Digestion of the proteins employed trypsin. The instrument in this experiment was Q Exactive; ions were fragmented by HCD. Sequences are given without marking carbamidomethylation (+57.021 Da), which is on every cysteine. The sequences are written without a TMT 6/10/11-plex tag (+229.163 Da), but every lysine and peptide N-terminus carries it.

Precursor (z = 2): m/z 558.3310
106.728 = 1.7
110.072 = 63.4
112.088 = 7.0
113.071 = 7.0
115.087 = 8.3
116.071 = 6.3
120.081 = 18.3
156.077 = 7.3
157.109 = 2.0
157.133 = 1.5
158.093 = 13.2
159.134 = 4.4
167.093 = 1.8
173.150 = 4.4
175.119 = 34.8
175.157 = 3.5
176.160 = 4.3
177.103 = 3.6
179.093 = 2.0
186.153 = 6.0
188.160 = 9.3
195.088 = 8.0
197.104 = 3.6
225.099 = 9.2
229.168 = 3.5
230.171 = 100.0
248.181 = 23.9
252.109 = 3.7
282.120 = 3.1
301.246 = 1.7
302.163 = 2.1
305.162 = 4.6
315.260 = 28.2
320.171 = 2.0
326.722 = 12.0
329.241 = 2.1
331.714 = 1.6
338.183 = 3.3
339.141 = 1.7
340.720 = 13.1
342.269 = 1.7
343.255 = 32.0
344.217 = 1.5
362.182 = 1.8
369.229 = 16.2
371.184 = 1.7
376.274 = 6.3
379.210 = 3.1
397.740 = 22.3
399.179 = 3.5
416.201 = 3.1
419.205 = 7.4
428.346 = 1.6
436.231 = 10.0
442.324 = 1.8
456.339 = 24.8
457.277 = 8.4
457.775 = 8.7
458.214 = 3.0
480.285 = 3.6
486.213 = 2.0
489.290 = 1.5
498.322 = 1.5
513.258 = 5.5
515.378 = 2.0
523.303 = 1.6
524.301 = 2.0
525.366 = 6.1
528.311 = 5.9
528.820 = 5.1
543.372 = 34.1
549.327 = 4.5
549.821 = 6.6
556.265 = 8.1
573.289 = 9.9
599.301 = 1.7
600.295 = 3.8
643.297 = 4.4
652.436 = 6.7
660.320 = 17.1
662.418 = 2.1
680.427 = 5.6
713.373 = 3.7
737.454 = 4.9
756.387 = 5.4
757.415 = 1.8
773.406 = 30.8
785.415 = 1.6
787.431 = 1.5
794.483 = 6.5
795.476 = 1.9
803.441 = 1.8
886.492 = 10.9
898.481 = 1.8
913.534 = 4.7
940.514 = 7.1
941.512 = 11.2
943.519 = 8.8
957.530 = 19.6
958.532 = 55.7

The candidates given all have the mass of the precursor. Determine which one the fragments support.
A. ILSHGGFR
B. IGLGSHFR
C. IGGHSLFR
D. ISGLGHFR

Best fit: A

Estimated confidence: 0.99
Assignments: {"y1": 175.119, "y3": 379.210, "y4": 436.231, "y5": 573.289, "y6": 660.320, "y7": 773.406, "b1": 343.255, "b2": 456.339, "b3": 543.372, "b4": 680.427, "b4++": 340.720, "b5": 737.454, "b5++": 369.229, "b6++": 397.740, "y1-H2O": 157.109, "y1-NH3": 158.093, "y2-NH3": 305.162, "y3-NH3": 362.182, "y4-NH3": 419.205, "y5-NH3": 556.265, "y6-NH3": 643.297, "y7-NH3": 756.387, "b3-H2O": 525.366, "b4-H2O": 662.418, "b4-H2O++": 331.714, "a1": 315.260, "a2": 428.346, "a3": 515.378, "a4": 652.436, "p-H2O++": 549.327, "p-NH3++": 549.821, "int(HG-CO)": 167.093, "int(HG)": 195.088, "int(SH-CO)": 197.104, "int(SH)": 225.099, "int(HGG)": 252.109, "int(SHG)": 282.120, "int(LSH-H2O)": 320.171, "int(LSH)": 338.183, "int(SHGG)": 339.141, "int(HGGF)": 399.179, "immonium H": 110.072, "immonium R-NH3": 112.088, "immonium F": 120.081, "whole tag": 230.171}